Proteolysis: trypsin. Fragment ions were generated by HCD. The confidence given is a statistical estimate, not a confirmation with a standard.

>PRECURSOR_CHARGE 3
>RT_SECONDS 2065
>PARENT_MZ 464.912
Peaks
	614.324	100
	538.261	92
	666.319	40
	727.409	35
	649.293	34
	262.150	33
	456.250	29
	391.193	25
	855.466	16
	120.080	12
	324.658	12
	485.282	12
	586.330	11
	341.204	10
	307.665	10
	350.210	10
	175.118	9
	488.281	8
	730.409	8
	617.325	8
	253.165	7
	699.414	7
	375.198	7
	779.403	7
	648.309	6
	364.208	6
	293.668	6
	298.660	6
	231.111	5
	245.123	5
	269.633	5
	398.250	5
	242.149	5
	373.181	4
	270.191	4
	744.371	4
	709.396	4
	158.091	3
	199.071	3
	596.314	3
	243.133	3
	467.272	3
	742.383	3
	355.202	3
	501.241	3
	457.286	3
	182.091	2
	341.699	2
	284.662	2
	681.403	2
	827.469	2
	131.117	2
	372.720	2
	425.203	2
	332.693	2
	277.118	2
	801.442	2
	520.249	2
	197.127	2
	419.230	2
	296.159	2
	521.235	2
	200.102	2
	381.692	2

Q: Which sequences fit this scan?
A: LRQSELQFESR
Confidence: 99%
Lower-ranked matches: none in contention

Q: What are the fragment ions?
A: F immonium 120.080, y1-NH3 158.091, y1 175.118, int LQ 242.149, int EL 243.133, y2-NH3 245.123, b2-NH3 253.165, y2 262.150, y4(2+) 269.633, b2 270.191, int FE 277.118, b5-H2O(2+) 298.660, b5(2+) 307.665, y5-H2O(2+) 324.658, b6-H2O(2+) 355.202, b6(2+) 364.208, y3-H2O 373.181, y6-NH3(2+) 381.692, y3 391.193, b3 398.250, b7-H2O(2+) 419.230, a4 457.286, b4-H2O 467.272, b4 485.282, int RQSE 501.241, y4-H2O 520.249, y4-NH3 521.235, y4 538.261, a5 586.330, b5-H2O 596.314, b5 614.324, y5-H2O 648.309, y5-NH3 649.293, y5 666.319, a6 699.414, b6-H2O 709.396, b6 727.409, y6 779.403, a7 827.469, b7 855.466

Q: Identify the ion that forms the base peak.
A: m/z 614.324, ion b5, the first 5 residues (LRQSE), charge 1+.

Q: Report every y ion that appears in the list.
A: y1, y2, y3, y4, y5 and y6.

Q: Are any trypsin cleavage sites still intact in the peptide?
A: It contains 1, located after R2.

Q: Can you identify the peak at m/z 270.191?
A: The peak at m/z 270.191 is b2: the first 2 residues (LR), charge 1+.